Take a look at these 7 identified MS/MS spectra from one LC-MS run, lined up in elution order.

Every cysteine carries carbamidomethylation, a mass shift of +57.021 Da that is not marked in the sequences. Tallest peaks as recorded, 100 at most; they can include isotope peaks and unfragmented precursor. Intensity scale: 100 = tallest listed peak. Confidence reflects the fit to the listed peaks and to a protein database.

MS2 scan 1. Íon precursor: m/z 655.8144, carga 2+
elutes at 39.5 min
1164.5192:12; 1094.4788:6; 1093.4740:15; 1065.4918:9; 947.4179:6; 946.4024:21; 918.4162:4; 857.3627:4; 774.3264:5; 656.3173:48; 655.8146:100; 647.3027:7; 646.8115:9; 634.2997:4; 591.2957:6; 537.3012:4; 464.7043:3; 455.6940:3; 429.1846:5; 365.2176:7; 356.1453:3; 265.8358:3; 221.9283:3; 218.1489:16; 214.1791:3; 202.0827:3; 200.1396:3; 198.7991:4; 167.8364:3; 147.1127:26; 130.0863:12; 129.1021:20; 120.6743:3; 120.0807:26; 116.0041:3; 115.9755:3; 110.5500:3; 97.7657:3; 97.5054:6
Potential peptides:
1) ERTEEETAFAK [secure]
Modifications: none
Interpreted peaks: 120.0807 = immonium F | 129.1021 = y1-H2O | 130.0863 = y1-NH3 | 147.1127 = y1 | 200.1396 = y2-H2O | 218.1489 = y2 | 365.2176 = y3 | 429.1846 = b7-H2O++ | 464.7043 = b8-H2O++ | 537.3012 = y5 | 591.2957 = y10++ | 646.8115 = precursor-H2O++ | 647.3027 = precursor-NH3++ | 655.8146 = precursor++ | 656.3173 = precursor++ iso1 | 774.3264 = b6 | 857.3627 = b7-H2O | 918.4162 = a8 | 946.4024 = b8 | 1093.4740 = b9 | 1094.4788 = b9 iso1 | 1164.5192 = b10

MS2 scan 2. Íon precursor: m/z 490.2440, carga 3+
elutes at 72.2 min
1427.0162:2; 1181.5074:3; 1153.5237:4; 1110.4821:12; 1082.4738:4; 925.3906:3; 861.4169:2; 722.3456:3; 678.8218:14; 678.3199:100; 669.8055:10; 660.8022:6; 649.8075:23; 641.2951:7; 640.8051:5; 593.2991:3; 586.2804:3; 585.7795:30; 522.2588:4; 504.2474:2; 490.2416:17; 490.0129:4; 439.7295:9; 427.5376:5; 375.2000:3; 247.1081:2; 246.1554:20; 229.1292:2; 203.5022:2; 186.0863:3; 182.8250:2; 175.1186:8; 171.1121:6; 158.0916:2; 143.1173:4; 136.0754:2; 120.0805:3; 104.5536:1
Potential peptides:
1) LGQYEREAFEAR [secure]
Modifications: none | Protein match: Ubiquitin-like domain-containing protein (C3747_261g35, A0A2V2VP30) | Taxon: Trypanosoma cruzi
Interpreted peaks: 120.0805 = immonium F | 136.0754 = immonium Y | 143.1173 = a2 | 158.0916 = y1-NH3 | 171.1121 = b2 | 175.1186 = y1 | 186.0863 = internal GQ | 229.1292 = y2-NH3 | 246.1554 = y2 | 375.2000 = y3 | 439.7295 = y7++ | 490.2416 = precursor+++ | 504.2474 = y8++ | 585.7795 = y9++ | 586.2804 = y9++ iso1 | 593.2991 = y5 | 640.8051 = y10-H2O++ | 641.2951 = y10-NH3++ | 649.8075 = y10++ | 669.8055 = y11-NH3++ | 678.3199 = y11++ | 678.8218 = y11++ iso1 | 722.3456 = y6 | 861.4169 = y7-NH3 | 1153.5237 = y9-NH3

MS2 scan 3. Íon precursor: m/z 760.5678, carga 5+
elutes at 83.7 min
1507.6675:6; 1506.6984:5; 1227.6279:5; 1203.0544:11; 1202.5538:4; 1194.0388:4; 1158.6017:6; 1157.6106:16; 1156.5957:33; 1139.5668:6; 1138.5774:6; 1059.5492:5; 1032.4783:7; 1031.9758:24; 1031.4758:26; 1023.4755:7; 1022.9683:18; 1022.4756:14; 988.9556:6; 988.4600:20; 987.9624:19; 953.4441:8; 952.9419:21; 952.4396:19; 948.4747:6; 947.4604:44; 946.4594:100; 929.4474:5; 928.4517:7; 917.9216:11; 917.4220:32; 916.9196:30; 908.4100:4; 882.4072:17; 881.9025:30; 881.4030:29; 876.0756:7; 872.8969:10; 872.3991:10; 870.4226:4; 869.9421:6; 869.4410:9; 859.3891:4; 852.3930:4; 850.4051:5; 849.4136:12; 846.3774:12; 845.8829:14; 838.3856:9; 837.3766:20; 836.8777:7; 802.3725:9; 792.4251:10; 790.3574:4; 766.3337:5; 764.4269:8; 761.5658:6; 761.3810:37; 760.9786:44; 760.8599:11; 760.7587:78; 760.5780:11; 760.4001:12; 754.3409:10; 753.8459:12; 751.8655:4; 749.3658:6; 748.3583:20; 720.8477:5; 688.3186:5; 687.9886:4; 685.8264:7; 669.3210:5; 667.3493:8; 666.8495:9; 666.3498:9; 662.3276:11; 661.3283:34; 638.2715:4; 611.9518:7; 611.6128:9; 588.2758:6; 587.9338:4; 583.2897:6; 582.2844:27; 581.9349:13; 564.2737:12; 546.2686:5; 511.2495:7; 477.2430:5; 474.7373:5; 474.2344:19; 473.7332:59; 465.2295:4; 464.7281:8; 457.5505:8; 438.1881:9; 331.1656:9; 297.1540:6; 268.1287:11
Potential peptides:
1) NWHAEGAAPSRAEEPSAAAASPSTGPAAPIPTSPSTSGGR [secure]
Modifications: none
Interpreted peaks: 297.1540 = internal GAAP | 331.1656 = y7++ | 438.1881 = b3 | 464.7281 = y10-H2O++ | 465.2295 = y10-H2O++ iso1 | 473.7332 = y10++ | 474.2344 = y10++ iso1 | 474.7373 = y10++ iso2 | 477.2430 = y5 | 511.2495 = internal PSTGPA | 546.2686 = y6-H2O | 564.2737 = y6 | 587.9338 = b17+++ | 611.6128 = b18+++ | 611.9518 = b18+++ iso1 | 638.2715 = b5 | 661.3283 = y7 | 662.3276 = y7 iso1 | 687.9886 = b21+++ | 688.3186 = b21+++ iso1 | 748.3583 = y8 | 749.3658 = y8 iso1 | 753.8459 = b14++ | 754.3409 = b14++ iso1 | 766.3337 = b7 | 802.3725 = b15++ | 836.8777 = b16-H2O++ | 837.3766 = b8 | 838.3856 = b8 iso1 | 845.8829 = b16++ | 846.3774 = b16++ iso1 | 849.4136 = y9 | 869.4410 = y19++ | 869.9421 = y19++ iso1 | 872.3991 = b17-H2O++ | 872.8969 = b17-H2O++ iso1 | 881.4030 = b17++ | 881.9025 = b17++ iso1 | 882.4072 = b17++ iso2 | 908.4100 = b18-NH3++ | 916.9196 = b18++ | 917.4220 = b18++ iso1 | 917.9216 = b18++ iso2 | 928.4517 = y10-H2O | 929.4474 = y10-H2O iso1 | 946.4594 = y10 | 947.4604 = y10 iso1 | 952.4396 = b19++ | 952.9419 = b19++ iso1 | 953.4441 = b19++ iso2 | 987.9624 = b20++ | 988.4600 = b20++ iso1 | 988.9556 = b20++ iso2 | 1022.4756 = b21-H2O++ | 1022.9683 = b21-H2O++ iso1 | 1023.4755 = b21-H2O++ iso2 | 1031.4758 = b21++ | 1031.9758 = b21++ iso1 | 1032.4783 = b21++ iso2 | 1059.5492 = y11 | 1138.5774 = y12-H2O | 1139.5668 = y12-NH3 | 1156.5957 = y12 | 1194.0388 = b25-NH3++ | 1202.5538 = b25++ | 1203.0544 = b25++ iso1 | 1227.6279 = y13 | 1506.6984 = b14

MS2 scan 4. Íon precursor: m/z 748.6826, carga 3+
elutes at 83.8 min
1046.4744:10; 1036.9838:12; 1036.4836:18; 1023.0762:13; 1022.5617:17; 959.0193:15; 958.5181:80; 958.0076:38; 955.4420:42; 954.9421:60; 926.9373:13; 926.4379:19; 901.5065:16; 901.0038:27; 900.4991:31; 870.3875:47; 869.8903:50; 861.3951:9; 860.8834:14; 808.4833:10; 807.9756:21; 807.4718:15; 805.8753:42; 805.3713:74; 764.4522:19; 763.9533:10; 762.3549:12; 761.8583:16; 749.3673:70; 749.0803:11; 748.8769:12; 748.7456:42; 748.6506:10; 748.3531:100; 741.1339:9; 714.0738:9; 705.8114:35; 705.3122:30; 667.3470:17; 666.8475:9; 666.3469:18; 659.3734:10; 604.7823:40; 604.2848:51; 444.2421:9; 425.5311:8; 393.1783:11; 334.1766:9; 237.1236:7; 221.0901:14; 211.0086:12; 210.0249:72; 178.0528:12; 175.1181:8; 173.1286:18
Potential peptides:
1) ATYGLESLSDGCAASGATSNRR [probable]
Modifications: only the fixed ones | Protein match: Uncharacterized protein (C3747_22g1705c, A0A2V2WK95) | Taxon: Trypanosoma cruzi
Interpreted peaks: 175.1181 = y1 | 221.0901 = internal YG | 334.1766 = internal YGL | 393.1783 = b4 | 604.2848 = y12++ | 604.7823 = y12++ iso1 | 705.3122 = y14++ | 705.8114 = y14++ iso1 | 761.8583 = y15++ | 762.3549 = y15++ iso1 | 805.3713 = y16++ | 805.8753 = y16++ iso1 | 860.8834 = y17-H2O++ | 869.8903 = y17++ | 870.3875 = y17++ iso1 | 926.4379 = y18++ | 926.9373 = y18++ iso1 | 954.9421 = y19++ | 955.4420 = y19++ iso1 | 1036.4836 = y20++ | 1036.9838 = y20++ iso1

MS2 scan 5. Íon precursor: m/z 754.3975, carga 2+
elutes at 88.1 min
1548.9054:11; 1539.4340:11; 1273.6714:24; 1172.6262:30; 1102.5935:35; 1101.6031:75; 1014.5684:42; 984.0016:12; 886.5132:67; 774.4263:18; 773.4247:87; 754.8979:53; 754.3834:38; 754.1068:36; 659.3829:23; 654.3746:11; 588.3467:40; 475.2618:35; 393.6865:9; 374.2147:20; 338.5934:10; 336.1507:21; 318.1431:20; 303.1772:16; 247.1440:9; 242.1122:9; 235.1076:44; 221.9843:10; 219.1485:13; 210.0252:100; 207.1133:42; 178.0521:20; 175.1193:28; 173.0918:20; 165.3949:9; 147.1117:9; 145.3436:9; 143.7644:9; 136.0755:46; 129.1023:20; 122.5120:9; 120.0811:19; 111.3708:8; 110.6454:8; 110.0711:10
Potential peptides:
1) YATASQLNALTAQR [secure]
Modifications: none
Interpreted peaks: 136.0755 = immonium Y | 173.0918 = internal AT | 175.1193 = y1 | 207.1133 = a2 | 235.1076 = b2 | 303.1772 = y2 | 318.1431 = b3-H2O | 374.2147 = y3 | 475.2618 = y4 | 588.3467 = y5 | 659.3829 = y6 | 773.4247 = y7 | 774.4263 = y7 iso1 | 886.5132 = y8 | 1014.5684 = y9 | 1101.6031 = y10

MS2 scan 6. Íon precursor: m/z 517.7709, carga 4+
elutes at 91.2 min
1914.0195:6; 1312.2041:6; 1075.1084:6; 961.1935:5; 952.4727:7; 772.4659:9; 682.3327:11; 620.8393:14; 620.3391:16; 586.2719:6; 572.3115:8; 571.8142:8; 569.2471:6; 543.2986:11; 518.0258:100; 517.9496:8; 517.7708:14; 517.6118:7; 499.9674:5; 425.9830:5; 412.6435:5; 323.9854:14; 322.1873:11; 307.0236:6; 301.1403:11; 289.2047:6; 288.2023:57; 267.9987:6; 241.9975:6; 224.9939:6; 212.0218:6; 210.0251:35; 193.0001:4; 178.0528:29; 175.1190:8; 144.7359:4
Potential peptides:
1) IAHISCFPGPTDKQIDIR [probable]
Modifications: only the fixed ones
Interpreted peaks: 175.1190 = y1 | 288.2023 = y2 | 289.2047 = y2 iso1 | 322.1873 = b3 | 517.7708 = precursor++++ | 543.2986 = y9++ | 571.8142 = y10++ | 572.3115 = y10++ iso1 | 620.3391 = y11++ | 620.8393 = y11++ iso1 | 682.3327 = b6 | 772.4659 = y6

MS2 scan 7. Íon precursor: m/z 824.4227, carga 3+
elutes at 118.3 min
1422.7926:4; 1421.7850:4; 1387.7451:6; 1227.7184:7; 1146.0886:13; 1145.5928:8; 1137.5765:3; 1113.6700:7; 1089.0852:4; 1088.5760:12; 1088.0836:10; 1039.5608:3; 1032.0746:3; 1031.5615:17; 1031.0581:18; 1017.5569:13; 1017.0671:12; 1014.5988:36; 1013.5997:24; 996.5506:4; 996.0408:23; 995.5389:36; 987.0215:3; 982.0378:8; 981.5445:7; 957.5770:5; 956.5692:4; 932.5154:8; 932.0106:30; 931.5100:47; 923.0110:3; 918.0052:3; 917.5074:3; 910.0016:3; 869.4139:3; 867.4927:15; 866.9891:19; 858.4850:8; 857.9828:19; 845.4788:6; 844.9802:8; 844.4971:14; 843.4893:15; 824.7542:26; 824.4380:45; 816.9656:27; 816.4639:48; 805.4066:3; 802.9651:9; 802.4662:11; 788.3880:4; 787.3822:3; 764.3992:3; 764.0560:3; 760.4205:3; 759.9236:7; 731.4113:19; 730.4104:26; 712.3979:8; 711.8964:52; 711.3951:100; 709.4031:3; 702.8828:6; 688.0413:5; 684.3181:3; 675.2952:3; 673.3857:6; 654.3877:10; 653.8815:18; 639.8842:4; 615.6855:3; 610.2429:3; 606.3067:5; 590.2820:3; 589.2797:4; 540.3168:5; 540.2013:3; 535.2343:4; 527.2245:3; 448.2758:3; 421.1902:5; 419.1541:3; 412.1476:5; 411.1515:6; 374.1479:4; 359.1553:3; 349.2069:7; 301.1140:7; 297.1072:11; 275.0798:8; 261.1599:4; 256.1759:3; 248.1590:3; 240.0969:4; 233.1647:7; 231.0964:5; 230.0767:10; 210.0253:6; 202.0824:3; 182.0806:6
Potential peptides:
1) RVPELGGITRVQDPLTEQANDY [secure]
Modifications: none
Interpreted peaks: 182.0806 = y1 | 202.0824 = internal ND-CO | 230.0767 = internal ND | 231.0964 = internal TE | 256.1759 = b2 | 297.1072 = y2 | 301.1140 = internal AND | 359.1553 = internal TEQ | 411.1515 = y3 | 540.3168 = b10++ | 610.2429 = y5 | 653.8815 = b12++ | 654.3877 = b12++ iso1 | 702.8828 = b13-NH3++ | 709.4031 = b7 | 711.3951 = b13++ | 711.8964 = b13++ iso1 | 712.3979 = b13++ iso2 | 759.9236 = b14++ | 760.4205 = b14++ iso1 | 816.4639 = b15++ | 816.9656 = b15++ iso1 | 857.9828 = b16-H2O++ | 858.4850 = b16-H2O++ iso1 | 866.9891 = b16++ | 867.4927 = b16++ iso1 | 931.5100 = b17++ | 932.0106 = b17++ iso1 | 932.5154 = b17++ iso2 | 987.0215 = b18-NH3++ | 995.5389 = b18++ | 996.0408 = b18++ iso1 | 996.5506 = b18++ iso2 | 1031.0581 = b19++ | 1031.5615 = b19++ iso1 | 1088.0836 = b20++ | 1088.5760 = b20++ iso1 | 1089.0852 = b20++ iso2 | 1145.5928 = b21++ | 1146.0886 = b21++ iso1 | 1421.7850 = b13 | 1422.7926 = b13 iso1
Likely also present: LFCNVGLLGPQVTTK/2 at m/z 823.95, with 248.1590 = y2 | 261.1599 = b2 | 349.2069 = y3 | 421.1902 = b3 | 448.2758 = y4 | 535.2343 = b4 | 673.3857 = y6 | 730.4104 = y7 | 843.4893 = y8 | 1013.5997 = y10

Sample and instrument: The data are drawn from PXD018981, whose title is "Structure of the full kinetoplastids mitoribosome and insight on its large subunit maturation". The study's record names Leishmania tarentolae and Trypanosoma cruzi cruzi. The digest was prepared with trypsin. MS/MS acquired on Q Exactive.